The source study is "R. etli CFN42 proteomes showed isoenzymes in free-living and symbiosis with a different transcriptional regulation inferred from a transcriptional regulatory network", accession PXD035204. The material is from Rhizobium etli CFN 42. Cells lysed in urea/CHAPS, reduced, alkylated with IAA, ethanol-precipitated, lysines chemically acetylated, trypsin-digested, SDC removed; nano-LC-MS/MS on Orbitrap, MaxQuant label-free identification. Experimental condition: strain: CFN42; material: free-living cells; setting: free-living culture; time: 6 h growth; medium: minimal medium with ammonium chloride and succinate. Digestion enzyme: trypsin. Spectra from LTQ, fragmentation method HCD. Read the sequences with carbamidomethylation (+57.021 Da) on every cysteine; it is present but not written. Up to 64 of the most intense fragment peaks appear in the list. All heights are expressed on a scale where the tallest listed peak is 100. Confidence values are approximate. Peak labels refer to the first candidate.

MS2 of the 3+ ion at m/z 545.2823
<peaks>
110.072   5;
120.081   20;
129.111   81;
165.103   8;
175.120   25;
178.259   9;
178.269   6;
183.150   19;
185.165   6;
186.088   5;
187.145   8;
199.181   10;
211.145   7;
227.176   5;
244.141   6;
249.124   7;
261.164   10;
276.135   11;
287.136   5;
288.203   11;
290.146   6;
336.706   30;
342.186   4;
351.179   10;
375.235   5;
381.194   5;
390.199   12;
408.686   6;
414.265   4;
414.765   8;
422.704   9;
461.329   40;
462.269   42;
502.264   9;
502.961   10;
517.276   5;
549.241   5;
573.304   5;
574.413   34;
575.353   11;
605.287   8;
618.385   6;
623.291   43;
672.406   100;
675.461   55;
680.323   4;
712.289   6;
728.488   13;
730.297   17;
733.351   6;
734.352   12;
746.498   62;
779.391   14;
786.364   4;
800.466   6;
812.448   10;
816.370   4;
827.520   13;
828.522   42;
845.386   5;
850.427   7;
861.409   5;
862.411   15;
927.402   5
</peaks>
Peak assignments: y1 +R at 175.120, y3 +LS at 375.235, y4 +S at 462.269, y5 +I at 575.353, y6 +P at 672.406, y6^2+ at 336.706, y7 +Q at 800.466, b2 +FQ at 276.135, y2-H2O at 244.141, b8-H2O at 816.370, int(GQT) at 287.136, imm. F at 120.081
Suggested sequence: FQGQTNTGQPISLSR
How sure: 0.99
Close rivals: -
Molecular formula: C69H112N22O24 | Calculated mass: 1632.8220 Da | Mass error: +1.9 ppm | Intensity explained: 27% | Protein's organism: Rhizobium etli | Measured neutral mass: 1632.825 Da